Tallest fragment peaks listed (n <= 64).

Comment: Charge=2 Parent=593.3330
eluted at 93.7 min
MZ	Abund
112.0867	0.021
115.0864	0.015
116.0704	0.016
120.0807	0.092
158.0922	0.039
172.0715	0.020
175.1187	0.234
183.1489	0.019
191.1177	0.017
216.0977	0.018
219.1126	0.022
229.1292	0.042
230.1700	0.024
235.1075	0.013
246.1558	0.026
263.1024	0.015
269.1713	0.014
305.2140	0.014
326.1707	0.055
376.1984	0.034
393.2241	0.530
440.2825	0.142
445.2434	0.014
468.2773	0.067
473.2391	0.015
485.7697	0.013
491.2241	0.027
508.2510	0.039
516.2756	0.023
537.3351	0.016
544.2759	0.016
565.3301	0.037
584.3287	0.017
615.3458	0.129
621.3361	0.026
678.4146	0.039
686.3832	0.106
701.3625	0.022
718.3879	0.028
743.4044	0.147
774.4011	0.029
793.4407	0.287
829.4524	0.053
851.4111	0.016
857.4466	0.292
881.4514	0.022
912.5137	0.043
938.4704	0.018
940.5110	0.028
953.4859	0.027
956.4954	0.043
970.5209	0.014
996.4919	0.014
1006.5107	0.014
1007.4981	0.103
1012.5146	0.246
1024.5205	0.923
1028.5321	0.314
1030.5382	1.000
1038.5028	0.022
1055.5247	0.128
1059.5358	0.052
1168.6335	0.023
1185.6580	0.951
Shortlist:
#1 (tmtpro)-YPLDFAR, probability 99%
Mods: a TMTpro tag on the N-terminus
Chemical formula: C50[13C]7H85N11[15N]2O14
Theoretical neutral mass: 1184.6514 Da
Backbone bonds with an ion: 6 of 6
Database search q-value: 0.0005
Observed mass: 1184.651 Da
Peptide ends: one end was not made by the enzyme
Order not shown by the fragments: none
Peak assignments: 1185.6580 -> prec | 393.2241 -> y3 | 793.4407 -> b4 | 175.1187 -> y1 | 440.2825 -> a1 | 120.0807 -> immonium F | 468.2773 -> b1 | 326.1707 -> internal-PLD | 912.5137 -> a5 | 229.1292 -> y2-NH3 | 508.2510 -> y4 | 158.0922 -> y1-NH3 | 678.4146 -> b3 | 565.3301 -> b2 | 376.1984 -> y3-NH3 | 718.3879 -> y6 | 940.5110 -> b5 | 491.2241 -> y4-NH3 | 621.3361 -> y5 | 246.1558 -> y2 | 701.3625 -> y6-NH3 | 112.0867 -> immonium R-NH3 | 584.3287 -> prec-H2O 2+ | 537.3351 -> a2 | 544.2759 -> internal-PLDFA | 473.2391 -> internal-PLDF | 305.2140 -> intact tag

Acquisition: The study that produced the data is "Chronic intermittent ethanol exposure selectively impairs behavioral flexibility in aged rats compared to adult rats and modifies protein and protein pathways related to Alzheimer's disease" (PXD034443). Organism: Rattus norvegicus. Enzyme used for proteolysis: trypsin. Mass spectrometer used: Q Exactive HF.